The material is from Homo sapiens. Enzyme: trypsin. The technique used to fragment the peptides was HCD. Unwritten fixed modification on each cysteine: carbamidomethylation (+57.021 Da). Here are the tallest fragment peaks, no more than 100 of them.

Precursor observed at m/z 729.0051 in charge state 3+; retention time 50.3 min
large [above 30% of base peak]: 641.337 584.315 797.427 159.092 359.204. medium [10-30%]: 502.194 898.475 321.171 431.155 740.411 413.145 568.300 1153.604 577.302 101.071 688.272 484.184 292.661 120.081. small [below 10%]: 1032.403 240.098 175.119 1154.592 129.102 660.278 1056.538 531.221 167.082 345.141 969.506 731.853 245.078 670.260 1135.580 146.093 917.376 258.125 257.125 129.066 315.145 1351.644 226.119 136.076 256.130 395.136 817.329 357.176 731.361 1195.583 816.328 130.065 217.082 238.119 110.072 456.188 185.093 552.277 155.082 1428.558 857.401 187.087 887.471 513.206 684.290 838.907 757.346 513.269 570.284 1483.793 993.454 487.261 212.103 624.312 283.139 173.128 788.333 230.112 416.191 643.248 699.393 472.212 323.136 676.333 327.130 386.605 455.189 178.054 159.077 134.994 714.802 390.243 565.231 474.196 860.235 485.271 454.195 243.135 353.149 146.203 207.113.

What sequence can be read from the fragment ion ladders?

The precursor ion (m/z 729.0051, charge 3+) has a neutral mass of 2183.993 Da.

y series (read from the C-terminus; start 19.018, water plus a proton):
y1 175.119: +156.101 = R
y3 359.204: +184.085 = perhaps P + S (order unknown)
y4 487.261: +128.057 = Q
y5 584.315: +97.054 = P
y6 641.337: +57.022 = G
y7 740.411: +99.074 = V
y8 797.427: +57.016 = G
y9 898.475: +101.048 = T
y10 969.506: +71.031 = A
y11 1056.538: +87.032 = S
y12 1153.604: +97.066 = P
From: last y ion; to: whole peptide (MH+); difference: 1031.40 = unidentified residues

b ions: N-terminus first, starting mass one proton (1.007):
b2 245.078: +244.071 = perhaps D + E, or M(+15.99) + P (order unknown)
b3 431.155: +186.077 = W
b4 502.194: +71.039 = A
b5 688.272: +186.078 = W
b6 816.328: +128.056 = Q
b7 917.376: +101.048 = T
b8 1032.403: +115.027 = D

Result: {244.071}WAWQTDPSATGVGPQ{184.085}R, incomplete where a mass is shown.

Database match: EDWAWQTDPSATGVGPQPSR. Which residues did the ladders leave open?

244.071 = ED (calculated 244.070)
184.085 = PS (calculated 184.085)
Peptide mass: 2183.987 Da (calculated).

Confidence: very high
Peak assignments:
101.071: imm(Q)
155.082: int GP
159.077: int SA
159.092: imm(W)
167.082: int PS-H2O
175.119: y1
185.093: int PS
212.103: int QT-H2O
217.082: a2
226.119: int PQ
230.112: int QT
238.119: int PSA-H2O
245.078: b2
256.130: int PSA
258.125: int WA
283.139: int GPQ
292.661: y5²⁺
315.145: int WQ
321.171: y6²⁺
327.130: int QTD-H2O
345.141: int QTD
357.176: int PSAT
359.204: y3
413.145: b3-H2O
416.191: int WQT
431.155: b3
474.196: a4
484.184: b4-H2O
487.261: y4
502.194: b4
513.269: int PSATGV
531.221: int WQTD
568.300: y12-H2O²⁺
577.302: y12²⁺
584.315: y5
624.312: y6-NH3
641.337: y6
660.278: a5
670.260: b5-H2O
676.333: y14-H2O²⁺
688.272: b5
740.411: y7
788.333: a6
797.427: y8
816.328: b6
817.329: b6 M+1
898.475: y9
917.376: b7
969.506: y10
1032.403: b8
1056.538: y11
1135.580: y12-H2O
1153.604: y12
1351.644: y14-H2O
1428.558: b13-NH3